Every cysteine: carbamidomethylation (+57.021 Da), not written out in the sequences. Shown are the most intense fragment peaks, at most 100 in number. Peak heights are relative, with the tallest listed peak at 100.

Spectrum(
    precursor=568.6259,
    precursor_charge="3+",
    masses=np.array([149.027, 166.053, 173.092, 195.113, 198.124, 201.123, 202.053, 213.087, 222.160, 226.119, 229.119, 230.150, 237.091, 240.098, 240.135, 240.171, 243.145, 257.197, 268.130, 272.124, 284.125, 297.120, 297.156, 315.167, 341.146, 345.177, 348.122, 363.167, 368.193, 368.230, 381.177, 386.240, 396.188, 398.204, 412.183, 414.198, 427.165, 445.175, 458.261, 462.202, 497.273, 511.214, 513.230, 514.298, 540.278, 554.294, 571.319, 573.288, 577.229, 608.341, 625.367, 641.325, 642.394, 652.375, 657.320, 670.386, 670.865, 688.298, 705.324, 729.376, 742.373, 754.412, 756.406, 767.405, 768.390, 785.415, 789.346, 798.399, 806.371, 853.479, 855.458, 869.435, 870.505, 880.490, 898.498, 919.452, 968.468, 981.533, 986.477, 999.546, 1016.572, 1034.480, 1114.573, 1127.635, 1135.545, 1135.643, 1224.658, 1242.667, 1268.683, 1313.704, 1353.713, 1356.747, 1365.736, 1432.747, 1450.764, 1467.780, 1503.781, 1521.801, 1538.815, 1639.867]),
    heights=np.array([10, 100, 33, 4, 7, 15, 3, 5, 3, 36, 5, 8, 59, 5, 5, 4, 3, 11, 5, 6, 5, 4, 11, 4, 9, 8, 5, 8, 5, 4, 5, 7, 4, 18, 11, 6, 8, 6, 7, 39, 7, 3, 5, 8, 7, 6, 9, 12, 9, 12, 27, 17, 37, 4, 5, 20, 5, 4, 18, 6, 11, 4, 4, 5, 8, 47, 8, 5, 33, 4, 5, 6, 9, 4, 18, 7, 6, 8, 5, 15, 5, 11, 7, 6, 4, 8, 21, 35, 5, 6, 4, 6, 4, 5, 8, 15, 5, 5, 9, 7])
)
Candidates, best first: {"KKEQGVDLTKDPQAM(+15.99)": 0.99}
Modified residues: oxidation on M15
Formula: C71H122N20O26S
Theoretical neutral mass: 1702.8560 Da
Error: -0.1 ppm
Intensity explained: 77%
Cleavages seen: 12 of 14
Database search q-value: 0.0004
Protein match: Heat shock protein hsp-6 (hsp-6, P11141)
Location: 270-284
Precursor neutral mass: 1702.856 Da
Specificity: one end was not made by the enzyme
Order not shown by the fragments: P12-Q13
Marked peaks: 166.053 [y1]; 173.092 [y2-CH4SO]; 198.124 [internal PQ-CO]; 201.123 [internal DL-CO]; 213.087 [internal DP]; 226.119 [internal PQ]; 229.119 [internal DL]; 230.150 [internal TK]; 237.091 [y2]; 240.171 [b2-NH3]; 257.197 [b2]; 272.124 [internal GVD]; 297.156 [internal PQA]; 341.146 [internal DPQ]; 345.177 [internal TKD]; 348.122 [y3-NH3]; 368.230 [b3-H2O]; 386.240 [b3]; 398.204 [y4-CH4SO]; 412.183 [internal DPQA]; 414.198 [internal EQGV]; 445.175 [y4-NH3]; 458.261 [internal DLTK]; 462.202 [y4]; 497.273 [b4-NH3]; 513.230 [y5-CH4SO]; 514.298 [b4]; 554.294 [b5-NH3]; 571.319 [b5]; 577.229 [y5]; 641.325 [y6-CH4SO]; 642.394 [a6]; 652.375 [b6-H2O]; 670.386 [b6]; 688.298 [y6-NH3]; 705.324 [y6]; 742.373 [y7-CH4SO]; 767.405 [b7-H2O]; 768.390 [b7-NH3]; 785.415 [b7]; 789.346 [y7-NH3]; 806.371 [y7]; 855.458 [y8-CH4SO]; 870.505 [a8]; 880.490 [b8-H2O]; 898.498 [b8]; 919.452 [y8]; 981.533 [b9-H2O]; 999.546 [b9]; 1034.480 [y9]; 1127.635 [b10]; 1224.658 [b11-H2O]; 1242.667 [b11]; 1450.764 [b13-NH3]; 1467.780 [b13]; 1521.801 [b14-NH3]; 1538.815 [b14]

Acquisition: Organism(s): Caenorhabditis elegans. Conditions of this sample: strain: syp-4::ha(ie29); gfp::cosa-1(meIs8); genotype: HA-tagged SYP-4, GFP-tagged COSA-1; material: meiotic nuclei from germline; time: young adult (48 hours after L1); medium: peptone-enriched nematode growth medium with E. coli OP50; treatment: bait: anti-HA antibody (SYP-4::HA); extract: anti-HA immunoprecipitation, in-gel digestion. Proteolysis: chymotrypsin.